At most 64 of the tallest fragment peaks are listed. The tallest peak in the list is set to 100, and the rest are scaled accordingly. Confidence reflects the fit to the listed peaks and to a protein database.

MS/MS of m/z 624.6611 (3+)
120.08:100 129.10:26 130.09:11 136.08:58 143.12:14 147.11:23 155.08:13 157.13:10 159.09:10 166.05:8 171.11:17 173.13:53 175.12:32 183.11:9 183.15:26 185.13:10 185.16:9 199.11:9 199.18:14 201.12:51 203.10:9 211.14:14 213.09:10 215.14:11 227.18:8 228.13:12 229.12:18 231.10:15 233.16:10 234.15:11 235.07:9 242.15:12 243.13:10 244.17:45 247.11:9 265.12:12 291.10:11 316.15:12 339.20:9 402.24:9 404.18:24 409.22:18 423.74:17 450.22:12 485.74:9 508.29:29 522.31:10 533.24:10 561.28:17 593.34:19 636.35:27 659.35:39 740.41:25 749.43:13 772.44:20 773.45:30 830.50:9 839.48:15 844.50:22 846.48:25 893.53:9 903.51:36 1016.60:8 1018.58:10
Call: EYGLETYLGPLQVAYR, probable
Modified residues: none
Chemical formula: C87H130N20O26
Mass error: +8.0 ppm
Backbone bonds with an ion: 8 of 15
From protein: Ribosome-releasing factor 2, mitochondrial (GFM2, Q969S9)
Protein's organism: Homo sapiens
Peak identities: immonium Y = 136.08 | y1 = 175.12 | a2 = 265.12 | internal PLQ = 339.20 | y3 = 409.22 | y7++ = 423.74 | y4 = 508.29 | y5 = 636.35 | y6 = 749.43 | y7 = 846.48 | y8 = 903.51 | y9 = 1016.60

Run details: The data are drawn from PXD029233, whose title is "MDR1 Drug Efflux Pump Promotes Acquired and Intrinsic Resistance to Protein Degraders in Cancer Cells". Origin (species): Homo sapiens. Experimental condition: strain: SUM159; material: cancer cells; resistance: MZ1-resistant; extract: total proteome. Enzymatic digestion was performed using trypsin. The data were collected using HCD fragmentation.